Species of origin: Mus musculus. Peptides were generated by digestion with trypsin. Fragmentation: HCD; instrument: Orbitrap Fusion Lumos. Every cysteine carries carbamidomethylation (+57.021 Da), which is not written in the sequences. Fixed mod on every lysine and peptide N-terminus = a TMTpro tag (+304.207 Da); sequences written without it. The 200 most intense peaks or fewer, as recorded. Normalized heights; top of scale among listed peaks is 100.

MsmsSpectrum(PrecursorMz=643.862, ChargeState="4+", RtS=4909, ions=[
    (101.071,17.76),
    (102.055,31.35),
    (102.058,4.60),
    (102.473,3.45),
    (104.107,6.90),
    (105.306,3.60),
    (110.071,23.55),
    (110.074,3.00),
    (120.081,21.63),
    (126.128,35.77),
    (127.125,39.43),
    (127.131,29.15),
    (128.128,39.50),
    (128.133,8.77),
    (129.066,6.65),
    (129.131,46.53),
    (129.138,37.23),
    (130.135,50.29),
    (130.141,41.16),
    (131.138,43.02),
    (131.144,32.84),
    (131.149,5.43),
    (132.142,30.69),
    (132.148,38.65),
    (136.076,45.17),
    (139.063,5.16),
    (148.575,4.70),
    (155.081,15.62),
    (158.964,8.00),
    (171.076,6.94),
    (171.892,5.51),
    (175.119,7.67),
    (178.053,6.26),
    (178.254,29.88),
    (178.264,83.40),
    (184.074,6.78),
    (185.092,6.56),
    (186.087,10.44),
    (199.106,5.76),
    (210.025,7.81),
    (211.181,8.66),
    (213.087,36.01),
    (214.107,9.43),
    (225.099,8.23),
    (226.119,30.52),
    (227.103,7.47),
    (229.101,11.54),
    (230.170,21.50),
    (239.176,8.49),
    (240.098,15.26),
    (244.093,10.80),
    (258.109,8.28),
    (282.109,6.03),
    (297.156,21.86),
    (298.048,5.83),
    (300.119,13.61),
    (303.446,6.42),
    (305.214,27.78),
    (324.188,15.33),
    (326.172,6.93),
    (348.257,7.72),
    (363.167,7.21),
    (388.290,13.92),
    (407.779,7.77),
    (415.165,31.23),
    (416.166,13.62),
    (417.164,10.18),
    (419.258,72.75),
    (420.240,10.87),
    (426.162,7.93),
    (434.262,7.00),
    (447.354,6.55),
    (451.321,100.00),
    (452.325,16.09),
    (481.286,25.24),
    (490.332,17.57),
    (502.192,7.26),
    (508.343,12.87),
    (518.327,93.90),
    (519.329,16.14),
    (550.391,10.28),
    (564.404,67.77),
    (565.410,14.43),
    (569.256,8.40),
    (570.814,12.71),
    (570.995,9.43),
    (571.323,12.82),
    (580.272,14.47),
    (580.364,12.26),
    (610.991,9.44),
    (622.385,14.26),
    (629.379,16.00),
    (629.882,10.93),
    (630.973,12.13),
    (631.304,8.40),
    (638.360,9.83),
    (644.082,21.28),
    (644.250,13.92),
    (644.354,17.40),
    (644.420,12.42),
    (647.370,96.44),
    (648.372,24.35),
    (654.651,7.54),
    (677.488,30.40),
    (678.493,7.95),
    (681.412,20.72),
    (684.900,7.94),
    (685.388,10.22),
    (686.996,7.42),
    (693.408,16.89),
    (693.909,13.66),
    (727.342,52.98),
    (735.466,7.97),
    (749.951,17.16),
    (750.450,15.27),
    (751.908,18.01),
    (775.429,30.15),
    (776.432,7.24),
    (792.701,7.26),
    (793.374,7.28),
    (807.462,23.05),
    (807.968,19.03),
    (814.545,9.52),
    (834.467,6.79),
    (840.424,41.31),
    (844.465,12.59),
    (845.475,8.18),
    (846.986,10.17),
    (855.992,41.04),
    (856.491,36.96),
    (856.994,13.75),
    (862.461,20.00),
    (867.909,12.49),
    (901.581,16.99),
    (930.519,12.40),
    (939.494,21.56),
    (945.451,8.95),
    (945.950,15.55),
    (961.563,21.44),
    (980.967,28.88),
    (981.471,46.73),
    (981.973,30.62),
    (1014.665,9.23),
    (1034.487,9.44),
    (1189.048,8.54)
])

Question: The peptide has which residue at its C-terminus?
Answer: Lysine (K).

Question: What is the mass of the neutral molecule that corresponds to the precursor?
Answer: Neutral mass: 2571.419 Da; formula: (m/z − 1.00728) × 4.

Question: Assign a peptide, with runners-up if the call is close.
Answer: NVEQSPDLQDQLSHLLK
Estimated probability: 99%

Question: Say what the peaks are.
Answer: y1 451.321 | y2 564.404 | y3 677.488 | y4 814.545 | y4++ 407.779 | y5 901.581 | y6 1014.665 | y8++ 629.379 | y9++ 693.408 | y10++ 749.951 | y11++ 807.462 | y12++ 855.992 | y12+++ 570.995 | b1 419.258 | b2 518.327 | b3 647.370 | b4 775.429 | b5 862.461 | y9-NH3++ 684.900 | y12-H2O++ 846.986 | a2 490.332 | a5 834.467 | internal-SPD-H2O 282.109 | internal-SPD 300.119 | internal-PDL 326.172 | internal-PDLQD 569.256 | immonium Q 101.071 | immonium E 102.055 | immonium H 110.071 | tag ion 305.214 | reporter ion 126.128 | reporter ion 127.125 | reporter ion 127.131 | reporter ion 128.128 | reporter ion 128.133 | reporter ion 129.131 | reporter ion 129.138 | reporter ion 130.135 | reporter ion 130.141 | reporter ion 131.138 | reporter ion 131.144 | reporter ion 131.149 | reporter ion 132.142 | reporter ion 132.148 | y1 isotope 452.325 | b2 isotope 519.329 | y2 isotope 565.410 | y8++ isotope 629.882 | b3 isotope 648.372 | y3 isotope 678.493 | y9++ isotope 693.909 | y10++ isotope 750.450 | b4 isotope 776.432 | y11++ isotope 807.968 | y12++ isotope 856.491 | y12++ 2nd isotope 856.994

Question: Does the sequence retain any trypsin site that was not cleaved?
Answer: The peptide contains none.

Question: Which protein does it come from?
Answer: BLOC-1-related complex subunit 7 (Borcs7, Q9CRC6), residues 89 to 105.

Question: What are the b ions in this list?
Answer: b1, b2, b3, b4 and b5.

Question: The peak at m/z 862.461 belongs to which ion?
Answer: The ion b5 gives the peak at m/z 862.461; it corresponds to the first 5 residues (NVEQS), charge 1+.